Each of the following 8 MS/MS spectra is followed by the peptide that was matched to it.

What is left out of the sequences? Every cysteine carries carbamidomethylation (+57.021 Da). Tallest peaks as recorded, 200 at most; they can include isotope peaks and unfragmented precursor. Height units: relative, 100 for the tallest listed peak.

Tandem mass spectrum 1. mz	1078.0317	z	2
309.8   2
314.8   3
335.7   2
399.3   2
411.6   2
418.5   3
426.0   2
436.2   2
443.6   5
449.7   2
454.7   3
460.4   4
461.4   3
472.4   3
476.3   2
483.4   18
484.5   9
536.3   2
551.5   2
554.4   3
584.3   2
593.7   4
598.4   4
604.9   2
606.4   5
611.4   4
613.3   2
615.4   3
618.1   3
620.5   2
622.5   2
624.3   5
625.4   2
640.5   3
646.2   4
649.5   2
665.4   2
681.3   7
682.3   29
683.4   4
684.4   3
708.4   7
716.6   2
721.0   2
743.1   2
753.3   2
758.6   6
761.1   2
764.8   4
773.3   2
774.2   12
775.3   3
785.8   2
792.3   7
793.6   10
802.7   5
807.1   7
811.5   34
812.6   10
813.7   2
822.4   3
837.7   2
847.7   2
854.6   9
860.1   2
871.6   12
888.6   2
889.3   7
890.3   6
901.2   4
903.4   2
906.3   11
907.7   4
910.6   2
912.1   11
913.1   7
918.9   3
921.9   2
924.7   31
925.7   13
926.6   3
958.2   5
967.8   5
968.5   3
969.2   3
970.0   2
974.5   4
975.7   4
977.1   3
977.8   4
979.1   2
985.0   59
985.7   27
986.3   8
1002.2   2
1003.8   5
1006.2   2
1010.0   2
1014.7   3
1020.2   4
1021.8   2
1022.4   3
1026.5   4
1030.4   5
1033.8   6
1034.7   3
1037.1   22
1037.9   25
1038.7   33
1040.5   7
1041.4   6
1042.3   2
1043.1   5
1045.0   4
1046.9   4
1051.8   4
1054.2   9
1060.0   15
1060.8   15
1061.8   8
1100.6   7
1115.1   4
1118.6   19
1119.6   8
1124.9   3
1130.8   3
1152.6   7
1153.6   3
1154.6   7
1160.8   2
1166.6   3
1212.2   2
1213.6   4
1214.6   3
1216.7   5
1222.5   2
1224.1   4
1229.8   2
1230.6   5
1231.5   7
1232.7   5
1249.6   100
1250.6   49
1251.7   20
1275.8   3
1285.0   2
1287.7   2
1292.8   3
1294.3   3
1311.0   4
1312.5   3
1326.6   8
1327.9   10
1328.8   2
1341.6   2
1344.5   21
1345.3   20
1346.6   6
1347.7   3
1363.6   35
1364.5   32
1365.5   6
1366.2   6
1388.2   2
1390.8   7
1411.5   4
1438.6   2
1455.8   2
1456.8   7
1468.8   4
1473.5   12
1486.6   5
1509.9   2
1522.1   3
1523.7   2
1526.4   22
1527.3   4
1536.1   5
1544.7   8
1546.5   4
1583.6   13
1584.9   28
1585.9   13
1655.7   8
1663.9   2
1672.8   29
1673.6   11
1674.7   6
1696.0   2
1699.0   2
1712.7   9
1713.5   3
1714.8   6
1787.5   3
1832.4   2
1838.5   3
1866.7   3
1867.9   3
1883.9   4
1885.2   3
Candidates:
* ADKQEGYNPDLLEAQPNPR, 0.99
Explained intensity: 47%; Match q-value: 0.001; Source protein: Uncharacterized protein (M408DRAFT_330493, A0A0C2XBI5); Position in protein: 26-44; Measured neutral mass: 2154.049 Da
Marked peaks: [(483.4, "y4"), (682.3, "y6"), (683.4, "y6+i"), (774.2, "b7-H2O"), (811.5, "y7"), (812.6, "y7+i"), (889.3, "b8-NH3"), (906.3, "b8"), (912.1, "y16-H2O^2"), (924.7, "y8"), (925.7, "y8+i"), (985.0, "y17^2"), (986.3, "b9-NH3"), (1118.6, "b10"), (1119.6, "b10+i"), (1152.6, "y10"), (1153.6, "y10+i"), (1249.6, "y11"), (1250.6, "y11+i"), (1326.6, "b12-H2O"), (1344.5, "b12"), (1345.3, "b12+i"), (1346.6, "y12-NH3"), (1347.7, "y12-NH3+i"), (1363.6, "y12"), (1364.5, "y12+i"), (1473.5, "b13"), (1526.4, "y13 or b14-H2O"), (1544.7, "b14"), (1583.6, "y14"), (1655.7, "b15-NH3"), (1672.8, "b15"), (1673.6, "b15+i"), (1712.7, "y15"), (1713.5, "y15+i"), (1866.7, "b17-NH3"), (1867.9, "b17-NH3+i"), (1883.9, "b17")]

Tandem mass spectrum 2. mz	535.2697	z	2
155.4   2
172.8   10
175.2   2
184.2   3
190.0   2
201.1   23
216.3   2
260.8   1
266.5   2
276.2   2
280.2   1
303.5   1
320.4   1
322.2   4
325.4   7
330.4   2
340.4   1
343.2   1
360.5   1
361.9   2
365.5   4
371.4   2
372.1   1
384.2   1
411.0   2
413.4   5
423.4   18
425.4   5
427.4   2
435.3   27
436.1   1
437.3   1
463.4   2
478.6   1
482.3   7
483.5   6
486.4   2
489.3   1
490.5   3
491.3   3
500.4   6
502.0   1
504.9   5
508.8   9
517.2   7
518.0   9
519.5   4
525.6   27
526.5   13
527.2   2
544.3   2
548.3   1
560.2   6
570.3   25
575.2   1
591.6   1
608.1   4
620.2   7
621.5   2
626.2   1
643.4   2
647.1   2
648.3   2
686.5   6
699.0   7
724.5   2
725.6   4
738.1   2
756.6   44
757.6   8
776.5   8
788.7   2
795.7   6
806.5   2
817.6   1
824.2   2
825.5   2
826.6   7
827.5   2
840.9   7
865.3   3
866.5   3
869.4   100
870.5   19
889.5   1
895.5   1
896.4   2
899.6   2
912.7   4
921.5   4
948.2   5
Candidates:
* AELGEFFTR, 0.99
Explained intensity: 49%; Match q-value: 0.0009; Source protein: 40S ribosomal protein S3 (M408DRAFT_57118, A0A0C3AHJ7); Position in protein: 19-27; Measured neutral mass: 1068.525 Da
Marked peaks: [(201.1, "b2"), (423.4, "y3"), (435.3, "y7^2"), (482.3, "b5-H2O"), (570.3, "y4"), (756.6, "y6"), (757.6, "y6+i"), (869.4, "y7"), (870.5, "y7+i")]

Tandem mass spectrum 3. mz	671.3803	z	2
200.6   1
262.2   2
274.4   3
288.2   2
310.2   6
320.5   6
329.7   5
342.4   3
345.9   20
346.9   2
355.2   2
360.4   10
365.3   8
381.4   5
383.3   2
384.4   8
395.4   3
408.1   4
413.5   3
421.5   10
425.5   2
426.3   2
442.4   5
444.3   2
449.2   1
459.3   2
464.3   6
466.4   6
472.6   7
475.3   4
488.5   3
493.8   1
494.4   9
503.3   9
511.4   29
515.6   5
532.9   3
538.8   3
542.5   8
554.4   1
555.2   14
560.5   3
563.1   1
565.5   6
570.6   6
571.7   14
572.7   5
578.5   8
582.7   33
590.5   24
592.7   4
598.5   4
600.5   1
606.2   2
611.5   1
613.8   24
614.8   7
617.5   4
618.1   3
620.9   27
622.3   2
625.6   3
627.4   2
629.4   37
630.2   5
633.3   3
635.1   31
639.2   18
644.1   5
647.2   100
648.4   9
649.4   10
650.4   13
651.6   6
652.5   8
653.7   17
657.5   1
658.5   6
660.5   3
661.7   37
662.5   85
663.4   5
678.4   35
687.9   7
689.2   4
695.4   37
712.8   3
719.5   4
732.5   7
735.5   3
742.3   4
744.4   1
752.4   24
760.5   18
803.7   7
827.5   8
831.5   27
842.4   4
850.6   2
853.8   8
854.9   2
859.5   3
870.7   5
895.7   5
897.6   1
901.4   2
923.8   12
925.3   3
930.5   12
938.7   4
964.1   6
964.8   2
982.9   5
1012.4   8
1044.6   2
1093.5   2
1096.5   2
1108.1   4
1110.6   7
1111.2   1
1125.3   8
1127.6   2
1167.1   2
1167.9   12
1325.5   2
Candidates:
* ALNIVALGTEQGR, 0.99
Explained intensity: 45%; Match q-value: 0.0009; Source protein: Glycoside hydrolase family 32 protein (M408DRAFT_119217, A0A0C2WTK1); Position in protein: 324-336; Measured neutral mass: 1340.746 Da
Marked peaks: [(342.4, "y3-H2O"), (360.4, "y3"), (384.4, "a4"), (395.4, "b4-NH3"), (494.4, "b5-NH3"), (511.4, "b5"), (565.5, "b6-NH3"), (582.7, "b6"), (590.5, "y5"), (647.2, "y6"), (648.4, "y6+i"), (662.5, "parent-H2O^2"), (678.4, "b7-NH3"), (695.4, "b7"), (735.5, "b8-NH3"), (752.4, "b8"), (760.5, "y7"), (831.5, "y8"), (853.8, "b9"), (854.9, "b9+i"), (930.5, "y9"), (1110.6, "b11"), (1167.9, "b12")]

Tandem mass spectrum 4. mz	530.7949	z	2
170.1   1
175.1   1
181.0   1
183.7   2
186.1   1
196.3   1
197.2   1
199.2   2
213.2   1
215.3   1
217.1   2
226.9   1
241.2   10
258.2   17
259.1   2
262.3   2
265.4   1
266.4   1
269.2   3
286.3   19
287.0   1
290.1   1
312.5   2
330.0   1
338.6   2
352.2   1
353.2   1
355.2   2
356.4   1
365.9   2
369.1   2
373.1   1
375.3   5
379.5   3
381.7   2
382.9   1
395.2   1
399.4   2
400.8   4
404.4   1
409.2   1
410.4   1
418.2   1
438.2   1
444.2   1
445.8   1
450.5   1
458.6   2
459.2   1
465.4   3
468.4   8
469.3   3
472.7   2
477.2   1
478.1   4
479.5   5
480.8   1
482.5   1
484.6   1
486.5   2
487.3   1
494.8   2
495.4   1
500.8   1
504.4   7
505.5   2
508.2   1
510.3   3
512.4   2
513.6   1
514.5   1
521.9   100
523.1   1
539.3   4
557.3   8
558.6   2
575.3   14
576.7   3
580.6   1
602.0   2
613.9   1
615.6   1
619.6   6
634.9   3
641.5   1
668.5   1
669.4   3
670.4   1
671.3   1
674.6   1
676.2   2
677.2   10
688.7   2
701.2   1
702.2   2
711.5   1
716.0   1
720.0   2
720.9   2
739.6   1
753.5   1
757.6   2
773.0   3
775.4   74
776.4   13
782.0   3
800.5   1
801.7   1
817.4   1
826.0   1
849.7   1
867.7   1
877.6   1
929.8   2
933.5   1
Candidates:
* WVSLAEISR, 0.99
Explained intensity: 63%; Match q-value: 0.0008; Source protein: Uncharacterized protein (M408DRAFT_108230, A0A0C3BCJ4); Position in protein: 207-215; Measured neutral mass: 1059.575 Da
Marked peaks: [(258.2, "a2"), (286.3, "b2"), (355.2, "b3-H2O"), (375.3, "y3"), (468.4, "b4-H2O"), (469.3, "b4-H2O+i"), (504.4, "y4"), (505.5, "y4+i"), (521.9, "parent-H2O^2"), (539.3, "b5-H2O"), (557.3, "b5"), (575.3, "y5"), (775.4, "y7"), (776.4, "y7+i")]

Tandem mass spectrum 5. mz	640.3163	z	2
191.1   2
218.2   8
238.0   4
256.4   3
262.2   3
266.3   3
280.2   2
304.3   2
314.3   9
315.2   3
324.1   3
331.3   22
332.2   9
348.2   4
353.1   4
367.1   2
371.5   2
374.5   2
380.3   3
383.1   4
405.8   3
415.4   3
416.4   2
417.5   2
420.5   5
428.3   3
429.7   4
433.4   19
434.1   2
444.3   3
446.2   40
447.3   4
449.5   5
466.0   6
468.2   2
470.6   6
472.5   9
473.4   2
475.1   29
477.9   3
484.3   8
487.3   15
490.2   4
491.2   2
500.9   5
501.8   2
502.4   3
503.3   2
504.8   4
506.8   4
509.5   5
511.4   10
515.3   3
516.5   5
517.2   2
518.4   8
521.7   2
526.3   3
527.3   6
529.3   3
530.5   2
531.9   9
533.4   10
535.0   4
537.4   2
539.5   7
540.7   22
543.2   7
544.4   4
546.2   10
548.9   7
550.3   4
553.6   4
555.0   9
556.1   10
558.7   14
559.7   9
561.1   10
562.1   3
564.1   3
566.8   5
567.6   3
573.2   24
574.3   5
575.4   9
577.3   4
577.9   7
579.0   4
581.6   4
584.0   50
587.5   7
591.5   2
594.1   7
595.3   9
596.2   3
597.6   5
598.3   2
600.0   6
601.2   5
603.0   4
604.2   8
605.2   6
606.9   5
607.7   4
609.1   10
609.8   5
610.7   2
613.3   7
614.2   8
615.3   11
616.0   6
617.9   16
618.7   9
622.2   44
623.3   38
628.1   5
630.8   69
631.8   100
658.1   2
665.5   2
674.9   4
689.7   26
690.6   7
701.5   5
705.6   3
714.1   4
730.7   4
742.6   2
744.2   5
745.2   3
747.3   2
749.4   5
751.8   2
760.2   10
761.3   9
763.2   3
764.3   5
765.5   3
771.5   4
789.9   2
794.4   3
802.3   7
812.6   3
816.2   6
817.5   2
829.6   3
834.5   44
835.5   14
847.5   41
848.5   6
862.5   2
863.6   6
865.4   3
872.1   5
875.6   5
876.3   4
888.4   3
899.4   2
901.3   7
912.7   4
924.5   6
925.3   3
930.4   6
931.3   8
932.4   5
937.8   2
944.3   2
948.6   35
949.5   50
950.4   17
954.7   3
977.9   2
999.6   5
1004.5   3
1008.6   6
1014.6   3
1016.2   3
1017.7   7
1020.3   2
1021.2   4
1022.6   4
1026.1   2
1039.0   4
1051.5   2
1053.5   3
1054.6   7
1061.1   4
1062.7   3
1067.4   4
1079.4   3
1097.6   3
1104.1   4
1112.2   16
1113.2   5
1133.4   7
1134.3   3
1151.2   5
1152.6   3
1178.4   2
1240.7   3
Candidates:
* [Acetyl]-ASMTSAKDDLAK, 0.99
Explained intensity: 31%; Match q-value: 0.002; Measured neutral mass: 1278.618 Da
Marked peaks: [(218.2, "y2"), (314.3, "b3-H2O or y3-NH3"), (331.3, "y3"), (433.4, "b4"), (446.2, "y4"), (447.3, "y4+i"), (475.1, "y9^2"), (540.7, "y10^2"), (561.1, "y5"), (562.1, "y5+i"), (573.2, "b6-H2O"), (574.3, "b6-H2O+i"), (584.0, "y11^2"), (689.7, "y6"), (690.6, "y6+i"), (834.5, "b8"), (835.5, "b8+i"), (847.5, "y8"), (848.5, "y8+i"), (948.6, "y9"), (949.5, "b9"), (950.4, "b9+i")]

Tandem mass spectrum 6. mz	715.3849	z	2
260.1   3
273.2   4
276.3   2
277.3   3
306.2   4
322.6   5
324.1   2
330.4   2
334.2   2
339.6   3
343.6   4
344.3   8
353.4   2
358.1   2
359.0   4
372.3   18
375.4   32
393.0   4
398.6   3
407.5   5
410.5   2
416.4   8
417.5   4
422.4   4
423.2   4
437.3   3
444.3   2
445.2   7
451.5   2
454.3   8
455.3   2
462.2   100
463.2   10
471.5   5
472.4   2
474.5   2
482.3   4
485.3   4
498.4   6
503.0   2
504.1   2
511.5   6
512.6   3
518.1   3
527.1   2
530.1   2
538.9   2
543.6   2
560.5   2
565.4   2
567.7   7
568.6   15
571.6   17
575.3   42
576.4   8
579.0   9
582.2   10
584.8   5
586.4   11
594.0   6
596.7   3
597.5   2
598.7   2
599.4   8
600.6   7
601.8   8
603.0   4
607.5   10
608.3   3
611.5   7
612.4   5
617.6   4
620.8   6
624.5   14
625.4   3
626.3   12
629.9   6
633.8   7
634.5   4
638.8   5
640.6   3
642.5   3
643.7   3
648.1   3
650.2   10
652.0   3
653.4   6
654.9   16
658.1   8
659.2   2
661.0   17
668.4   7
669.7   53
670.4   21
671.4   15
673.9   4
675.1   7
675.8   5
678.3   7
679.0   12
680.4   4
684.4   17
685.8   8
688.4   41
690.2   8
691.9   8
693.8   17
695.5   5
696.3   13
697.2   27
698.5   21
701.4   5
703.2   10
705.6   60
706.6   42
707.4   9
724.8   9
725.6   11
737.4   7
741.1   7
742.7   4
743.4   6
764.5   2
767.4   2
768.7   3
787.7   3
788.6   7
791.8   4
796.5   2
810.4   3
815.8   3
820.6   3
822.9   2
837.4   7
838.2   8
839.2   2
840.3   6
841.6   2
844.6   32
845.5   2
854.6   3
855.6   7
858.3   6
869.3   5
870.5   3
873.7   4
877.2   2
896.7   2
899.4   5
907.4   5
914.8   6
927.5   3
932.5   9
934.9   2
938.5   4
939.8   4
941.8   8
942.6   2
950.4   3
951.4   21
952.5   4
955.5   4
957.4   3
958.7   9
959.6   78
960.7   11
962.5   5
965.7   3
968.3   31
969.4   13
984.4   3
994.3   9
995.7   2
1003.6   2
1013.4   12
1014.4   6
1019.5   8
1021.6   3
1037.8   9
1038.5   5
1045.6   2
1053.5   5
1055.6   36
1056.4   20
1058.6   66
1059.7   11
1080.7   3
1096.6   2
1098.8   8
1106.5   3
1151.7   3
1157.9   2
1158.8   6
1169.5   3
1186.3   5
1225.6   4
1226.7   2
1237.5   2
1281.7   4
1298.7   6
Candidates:
* TGNVVDGVLISNNK, 0.99
Explained intensity: 35%; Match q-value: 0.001; Source protein: endo-polygalacturonase (M408DRAFT_329229, A0A0C3AW72); Position in protein: 230-243; Measured neutral mass: 1428.755 Da
Marked peaks: [(273.2, "b3"), (372.3, "b4"), (375.4, "y3"), (445.2, "y4-NH3"), (454.3, "b5-NH3"), (455.3, "b5-NH3+i"), (462.2, "y4"), (463.2, "y4+i"), (575.3, "y5"), (576.4, "y5+i"), (586.4, "b6"), (626.3, "b7-NH3"), (670.4, "y6-H2O"), (688.4, "y6"), (844.6, "y8"), (845.5, "y8+i"), (951.4, "b10-NH3"), (952.5, "b10-NH3+i"), (959.6, "y9"), (960.7, "y9+i"), (1038.5, "b11-NH3"), (1055.6, "b11"), (1056.4, "b11+i"), (1058.6, "y10"), (1059.7, "y10+i"), (1151.7, "b12-H2O")]

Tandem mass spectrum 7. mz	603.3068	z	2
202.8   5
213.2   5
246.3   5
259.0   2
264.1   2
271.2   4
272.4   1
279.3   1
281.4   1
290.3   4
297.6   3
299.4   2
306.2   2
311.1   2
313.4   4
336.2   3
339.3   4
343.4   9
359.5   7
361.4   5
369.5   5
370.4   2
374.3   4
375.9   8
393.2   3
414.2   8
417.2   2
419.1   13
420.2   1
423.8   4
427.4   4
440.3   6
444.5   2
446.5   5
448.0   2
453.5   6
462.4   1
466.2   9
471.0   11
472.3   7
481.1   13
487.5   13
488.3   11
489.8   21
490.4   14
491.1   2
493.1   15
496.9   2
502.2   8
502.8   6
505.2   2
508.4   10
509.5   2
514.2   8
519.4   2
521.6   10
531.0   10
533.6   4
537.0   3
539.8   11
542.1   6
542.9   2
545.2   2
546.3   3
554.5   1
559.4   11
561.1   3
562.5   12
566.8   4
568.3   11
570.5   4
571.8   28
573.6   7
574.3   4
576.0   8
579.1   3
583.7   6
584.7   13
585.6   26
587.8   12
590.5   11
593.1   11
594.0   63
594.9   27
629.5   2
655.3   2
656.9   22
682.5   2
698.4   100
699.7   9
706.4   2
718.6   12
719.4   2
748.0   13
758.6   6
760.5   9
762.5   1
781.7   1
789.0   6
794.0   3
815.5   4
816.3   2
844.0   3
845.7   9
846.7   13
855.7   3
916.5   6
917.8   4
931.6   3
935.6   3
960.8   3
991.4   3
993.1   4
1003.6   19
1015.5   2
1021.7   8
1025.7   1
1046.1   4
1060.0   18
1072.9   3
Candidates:
* MASAM[Oxidation]PLNQVK, 0.99
Explained intensity: 29%; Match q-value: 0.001; Source protein: D-lactate dehydratase (M408DRAFT_78236, A0A0C3AE72); Position in protein: 83-93; Measured neutral mass: 1204.599 Da
Marked peaks: [(246.3, "y2"), (290.3, "b3"), (343.4, "b4-H2O"), (361.4, "b4"), (374.3, "y3"), (490.4, "b5-H2O"), (508.4, "b5"), (509.5, "b5+i"), (594.0, "parent-H2O^2"), (698.4, "y6"), (718.6, "b7"), (719.4, "b7+i"), (815.5, "b8-NH3"), (816.3, "b8-NH3+i"), (845.7, "y7"), (916.5, "y8"), (1003.6, "y9")]

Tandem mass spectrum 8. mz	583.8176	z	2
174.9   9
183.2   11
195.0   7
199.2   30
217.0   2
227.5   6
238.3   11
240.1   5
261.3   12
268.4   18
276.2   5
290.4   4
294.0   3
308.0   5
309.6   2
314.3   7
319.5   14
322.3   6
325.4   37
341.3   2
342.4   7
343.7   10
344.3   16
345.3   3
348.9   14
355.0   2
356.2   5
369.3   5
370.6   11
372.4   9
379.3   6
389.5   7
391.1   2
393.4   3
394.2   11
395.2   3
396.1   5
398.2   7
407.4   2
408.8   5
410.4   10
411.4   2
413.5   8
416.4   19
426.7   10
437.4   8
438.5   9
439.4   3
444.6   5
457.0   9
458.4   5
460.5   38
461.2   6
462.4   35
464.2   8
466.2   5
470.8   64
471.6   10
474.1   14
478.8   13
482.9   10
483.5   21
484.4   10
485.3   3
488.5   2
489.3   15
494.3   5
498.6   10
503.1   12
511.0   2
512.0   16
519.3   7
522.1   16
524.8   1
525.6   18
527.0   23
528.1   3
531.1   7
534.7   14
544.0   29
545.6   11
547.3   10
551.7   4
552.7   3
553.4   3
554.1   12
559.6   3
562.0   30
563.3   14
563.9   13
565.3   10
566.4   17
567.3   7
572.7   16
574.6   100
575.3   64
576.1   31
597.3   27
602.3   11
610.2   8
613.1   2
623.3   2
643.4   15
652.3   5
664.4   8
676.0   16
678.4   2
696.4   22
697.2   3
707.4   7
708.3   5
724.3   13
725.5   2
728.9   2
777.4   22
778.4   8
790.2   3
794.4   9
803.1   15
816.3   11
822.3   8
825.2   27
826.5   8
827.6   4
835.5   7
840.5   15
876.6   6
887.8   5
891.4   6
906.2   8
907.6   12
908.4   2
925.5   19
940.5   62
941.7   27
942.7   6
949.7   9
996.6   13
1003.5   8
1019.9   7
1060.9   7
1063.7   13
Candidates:
* IIDEVHAQGGK, 0.99
Explained intensity: 25%; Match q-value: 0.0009; Source protein: PABS domain-containing protein (M408DRAFT_73440, A0A0C3B3E8); Position in protein: 438-448; Measured neutral mass: 1165.621 Da
Marked peaks: [(199.2, "a2"), (261.3, "y3"), (314.3, "a3"), (348.9, "y7^2"), (460.5, "y5"), (470.8, "y9^2"), (574.6, "parent-H2O^2"), (597.3, "y6"), (696.4, "y7"), (707.4, "b6"), (825.2, "y8"), (940.5, "y9"), (1003.5, "b10-NH3")]

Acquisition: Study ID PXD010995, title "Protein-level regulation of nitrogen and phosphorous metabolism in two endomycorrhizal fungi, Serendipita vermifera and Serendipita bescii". This one is from Serendipita vermifera MAFF 305830. The enzyme used for digestion was trypsin. Expect fragment mass errors of up to 0.5 m/z.